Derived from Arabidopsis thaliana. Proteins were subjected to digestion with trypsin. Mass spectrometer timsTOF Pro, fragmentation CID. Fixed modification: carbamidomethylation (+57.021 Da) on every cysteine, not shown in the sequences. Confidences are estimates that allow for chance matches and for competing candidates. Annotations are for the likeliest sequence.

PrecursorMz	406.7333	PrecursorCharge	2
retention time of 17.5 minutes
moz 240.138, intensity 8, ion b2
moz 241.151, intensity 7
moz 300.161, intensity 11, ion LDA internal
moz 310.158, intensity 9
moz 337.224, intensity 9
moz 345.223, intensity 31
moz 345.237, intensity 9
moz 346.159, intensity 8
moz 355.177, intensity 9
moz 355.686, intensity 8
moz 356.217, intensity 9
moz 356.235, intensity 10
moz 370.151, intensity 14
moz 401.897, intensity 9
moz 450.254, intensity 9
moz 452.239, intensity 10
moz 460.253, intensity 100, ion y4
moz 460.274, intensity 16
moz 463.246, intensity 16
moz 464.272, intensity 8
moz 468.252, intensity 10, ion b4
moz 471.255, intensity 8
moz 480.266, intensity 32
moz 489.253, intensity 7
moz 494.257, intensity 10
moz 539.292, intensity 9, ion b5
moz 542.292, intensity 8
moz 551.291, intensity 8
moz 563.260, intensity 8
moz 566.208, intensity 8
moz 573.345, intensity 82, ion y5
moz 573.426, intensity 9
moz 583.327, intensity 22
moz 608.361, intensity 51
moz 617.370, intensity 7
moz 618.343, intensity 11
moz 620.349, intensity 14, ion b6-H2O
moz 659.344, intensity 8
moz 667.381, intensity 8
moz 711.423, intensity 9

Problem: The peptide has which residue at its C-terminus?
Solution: The residue is arginine (R).

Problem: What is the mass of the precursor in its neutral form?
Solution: Computed: 811.452 Da. Method: (m/z − 1.00728) × 2.

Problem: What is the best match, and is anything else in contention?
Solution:
1. [Gln->pyro-Glu]-QKLDAVR: 90%

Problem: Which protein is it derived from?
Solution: DNA-directed RNA polymerases II, IV and V subunit 3 (NRPB3, Q39211), residues 291 to 297 (not unique: other genes encoding it, 1).